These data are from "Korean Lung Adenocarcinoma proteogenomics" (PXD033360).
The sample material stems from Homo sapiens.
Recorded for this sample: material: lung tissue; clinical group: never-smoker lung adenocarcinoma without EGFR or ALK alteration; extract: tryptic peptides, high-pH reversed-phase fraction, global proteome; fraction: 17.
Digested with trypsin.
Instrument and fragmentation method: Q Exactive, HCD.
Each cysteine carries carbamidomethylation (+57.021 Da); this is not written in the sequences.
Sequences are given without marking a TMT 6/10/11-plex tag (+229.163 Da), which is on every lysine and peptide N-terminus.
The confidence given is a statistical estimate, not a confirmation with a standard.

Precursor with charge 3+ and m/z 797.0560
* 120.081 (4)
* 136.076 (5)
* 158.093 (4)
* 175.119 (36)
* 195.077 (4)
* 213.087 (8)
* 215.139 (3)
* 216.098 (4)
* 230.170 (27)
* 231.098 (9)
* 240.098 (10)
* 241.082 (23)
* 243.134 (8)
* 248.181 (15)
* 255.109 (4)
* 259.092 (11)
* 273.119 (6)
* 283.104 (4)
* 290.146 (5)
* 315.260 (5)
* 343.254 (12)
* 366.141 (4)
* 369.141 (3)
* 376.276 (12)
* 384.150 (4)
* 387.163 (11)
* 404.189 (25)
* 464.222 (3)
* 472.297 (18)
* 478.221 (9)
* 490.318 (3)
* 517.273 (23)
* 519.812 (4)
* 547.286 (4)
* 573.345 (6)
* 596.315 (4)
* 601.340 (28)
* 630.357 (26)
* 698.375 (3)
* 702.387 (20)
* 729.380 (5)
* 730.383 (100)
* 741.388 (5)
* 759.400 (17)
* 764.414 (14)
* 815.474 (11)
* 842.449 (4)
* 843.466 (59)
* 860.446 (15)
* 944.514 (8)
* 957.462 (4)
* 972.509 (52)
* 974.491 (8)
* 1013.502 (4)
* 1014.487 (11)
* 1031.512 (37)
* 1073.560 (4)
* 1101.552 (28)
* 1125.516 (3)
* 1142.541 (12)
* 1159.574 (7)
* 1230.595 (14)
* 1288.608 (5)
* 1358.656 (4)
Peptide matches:
1) LEEELEEEQGNTELINDR (confidence 99%)
Formula: C96[13C]4H162N25[15N]O41
Precursor mass error: -1.4 ppm
Backbone bonds with an ion: 17 of 17
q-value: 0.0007
Taxon: Homo sapiens
Precursor neutral mass: 2388.146 Da
Peptide ends: one end was not made by the enzyme
Residues the ladder does not order: none
Identified fragments:
730.383 → b4
843.466 → b5
972.509 → b6
1031.512 → y9
175.119 → y1
1101.552 → b7
601.340 → b3
230.170 → intact tag
630.357 → y5
404.189 → y3
241.082 → internal EE-18
517.273 → y4
702.387 → a4
472.297 → b2
759.400 → y6
860.446 → y7
1230.595 → b8
343.254 → b1
1142.541 → y10-17
1014.487 → y9-17
259.092 → internal EE
815.474 → a5
387.163 → y3-17
231.098 → internal TE
944.514 → a6
974.491 → y8
213.087 → internal TE-18
243.134 → internal EL
1159.574 → y10
273.119 → y2-17
573.345 → a3
1288.608 → y11
315.260 → a1
741.388 → y6-18
290.146 → y2
1073.560 → a7
957.462 → y8-17
158.093 → y1-17
216.098 → internal NT
1013.502 → y9-18
1358.656 → b9
215.139 → internal EL-28